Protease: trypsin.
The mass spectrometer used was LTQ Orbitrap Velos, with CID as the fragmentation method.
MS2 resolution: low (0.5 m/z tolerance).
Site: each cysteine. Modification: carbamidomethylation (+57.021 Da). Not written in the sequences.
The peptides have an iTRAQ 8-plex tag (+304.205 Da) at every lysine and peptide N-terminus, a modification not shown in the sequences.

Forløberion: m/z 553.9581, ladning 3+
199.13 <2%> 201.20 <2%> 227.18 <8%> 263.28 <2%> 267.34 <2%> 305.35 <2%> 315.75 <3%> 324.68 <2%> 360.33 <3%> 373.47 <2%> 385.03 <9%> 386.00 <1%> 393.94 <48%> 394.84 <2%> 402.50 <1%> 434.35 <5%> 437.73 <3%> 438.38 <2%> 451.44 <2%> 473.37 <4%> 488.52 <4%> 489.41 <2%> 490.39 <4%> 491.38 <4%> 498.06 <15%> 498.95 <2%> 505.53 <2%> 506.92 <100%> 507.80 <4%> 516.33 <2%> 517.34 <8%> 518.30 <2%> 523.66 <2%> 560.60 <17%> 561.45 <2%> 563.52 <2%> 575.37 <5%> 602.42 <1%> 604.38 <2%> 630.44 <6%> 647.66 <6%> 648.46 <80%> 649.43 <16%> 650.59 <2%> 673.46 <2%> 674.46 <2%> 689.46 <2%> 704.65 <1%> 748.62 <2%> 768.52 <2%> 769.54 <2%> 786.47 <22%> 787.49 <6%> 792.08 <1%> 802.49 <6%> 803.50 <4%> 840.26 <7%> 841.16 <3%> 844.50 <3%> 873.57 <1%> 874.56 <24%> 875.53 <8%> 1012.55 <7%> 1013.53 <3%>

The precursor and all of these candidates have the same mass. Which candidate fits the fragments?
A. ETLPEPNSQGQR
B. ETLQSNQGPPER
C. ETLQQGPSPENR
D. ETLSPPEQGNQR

Candidate A. Matches (b and y ions) = 12 for A, 7 for B, 6 for C and 6 for D.

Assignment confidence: almost certain
Peaks accounted for: {"y3": 360.33, "y7-H2O++": 385.03, "y7++": 393.94, "b1": 434.35, "y9-H2O++": 498.06, "y9++": 506.92, "b2-H2O": 517.34, "b2-H2O isotope": 518.30, "y5": 575.37, "b3-H2O": 630.44, "b3": 648.46, "b3 isotope": 649.43, "y6": 689.46, "y7": 786.47, "y7 isotope": 787.49, "b5": 874.56, "b5 isotope": 875.53, "y9": 1012.55, "y9 isotope": 1013.53}